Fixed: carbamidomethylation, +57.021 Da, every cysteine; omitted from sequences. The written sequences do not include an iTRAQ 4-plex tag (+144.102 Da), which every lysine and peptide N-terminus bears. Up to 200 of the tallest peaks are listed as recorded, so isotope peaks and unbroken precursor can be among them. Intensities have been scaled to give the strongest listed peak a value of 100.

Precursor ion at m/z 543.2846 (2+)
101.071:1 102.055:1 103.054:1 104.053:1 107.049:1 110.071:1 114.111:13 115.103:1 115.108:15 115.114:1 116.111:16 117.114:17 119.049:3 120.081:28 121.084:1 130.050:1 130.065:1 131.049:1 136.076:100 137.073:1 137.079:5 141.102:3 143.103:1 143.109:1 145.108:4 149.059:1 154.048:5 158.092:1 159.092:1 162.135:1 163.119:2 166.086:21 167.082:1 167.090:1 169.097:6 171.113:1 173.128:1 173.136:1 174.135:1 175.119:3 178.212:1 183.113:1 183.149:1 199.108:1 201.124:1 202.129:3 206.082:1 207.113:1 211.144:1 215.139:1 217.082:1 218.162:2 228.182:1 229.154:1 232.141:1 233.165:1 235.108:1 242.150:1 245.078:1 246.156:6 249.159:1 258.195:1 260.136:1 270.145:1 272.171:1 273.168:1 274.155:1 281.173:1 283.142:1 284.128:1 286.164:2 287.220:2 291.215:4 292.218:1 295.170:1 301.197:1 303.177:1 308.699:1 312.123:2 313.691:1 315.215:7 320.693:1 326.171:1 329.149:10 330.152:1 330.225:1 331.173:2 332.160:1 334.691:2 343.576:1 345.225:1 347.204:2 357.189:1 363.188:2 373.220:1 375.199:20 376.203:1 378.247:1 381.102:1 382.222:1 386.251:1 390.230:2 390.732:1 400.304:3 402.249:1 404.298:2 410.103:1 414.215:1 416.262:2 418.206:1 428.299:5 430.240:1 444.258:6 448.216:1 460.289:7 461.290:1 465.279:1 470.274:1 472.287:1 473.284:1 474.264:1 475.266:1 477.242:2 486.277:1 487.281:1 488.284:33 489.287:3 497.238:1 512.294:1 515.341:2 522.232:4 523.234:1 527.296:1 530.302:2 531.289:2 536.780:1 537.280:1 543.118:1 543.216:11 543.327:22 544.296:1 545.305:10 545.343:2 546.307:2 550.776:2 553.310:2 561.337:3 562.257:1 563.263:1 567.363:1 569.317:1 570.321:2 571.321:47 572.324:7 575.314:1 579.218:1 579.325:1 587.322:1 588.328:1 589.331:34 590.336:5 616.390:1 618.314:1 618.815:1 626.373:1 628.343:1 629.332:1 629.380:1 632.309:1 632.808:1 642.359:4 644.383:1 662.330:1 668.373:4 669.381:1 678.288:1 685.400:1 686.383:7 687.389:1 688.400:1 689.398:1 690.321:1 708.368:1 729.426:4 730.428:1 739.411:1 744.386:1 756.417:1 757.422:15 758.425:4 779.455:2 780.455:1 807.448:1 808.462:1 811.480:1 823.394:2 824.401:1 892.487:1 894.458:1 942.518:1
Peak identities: 136.076 = immonium Y, 571.321 = b4-H2O, 589.331 = b4, 488.284 = b3, 120.081 = immonium F, 166.086 = y1, 375.199 = b2, 117.114 = tag reporter, 116.111 = tag reporter, 115.108 = tag reporter, 757.422 = b6, 114.111 = tag reporter, 329.149 = y2, 460.289 = a3, 686.383 = b5, 572.324 = b4-H2O M+1, 246.156 = b1, 169.097 = int(PA), 137.079 = immonium Y M+1, 590.336 = b4 M+1, 145.108 = intact tag, 668.373 = b5-H2O, 729.426 = a6, 758.425 = b6 M+1, 489.287 = b3 M+1, 561.337 = a4, 141.102 = int(PA-CO), 218.162 = a1, 347.204 = a2, 376.203 = b2 M+1, 121.084 = immonium F M+1, 739.411 = b6-H2O, 270.145 = int(TPA), 102.055 = immonium E, 332.160 = int(PAY), 207.113 = int(AY-CO), 669.381 = b5-H2O M+1, 687.389 = b5 M+1, 470.274 = b3-H2O, 357.189 = b2-H2O, 235.108 = int(AY), 461.290 = a3 M+1, 330.152 = y2 M+1, 497.238 = y4, 730.428 = a6 M+1, 199.108 = int(TP), 115.103 = tag reporter, 115.114 = tag reporter, 167.090 = y1 M+1, 215.139 = int(LT), 171.113 = int(TP-CO)
What it could be:
1. TELTPAYF, confident
Modifications: only the fixed ones
Elemental formula: C49[13C]3H76N9[15N]O15
Mass error: -1.5 ppm
Intensity explained: 68%
Bonds covered: 7 of 7
Protein: Dihydropteridine reductase (Qdpr, Q8BVI4)
Residues: 234-241
Protein's organism: Mus musculus
Neutral mass: 1084.555 Da
Residues whose order the peaks leave open: none

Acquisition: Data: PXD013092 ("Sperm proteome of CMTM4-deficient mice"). Sample organism: Mus musculus. Conditions of this sample: material: sperm; itraq mix: Cmtm4 knockout and wild type. The peptides come from proteins digested with trypsin. Source instrument: Q Exactive.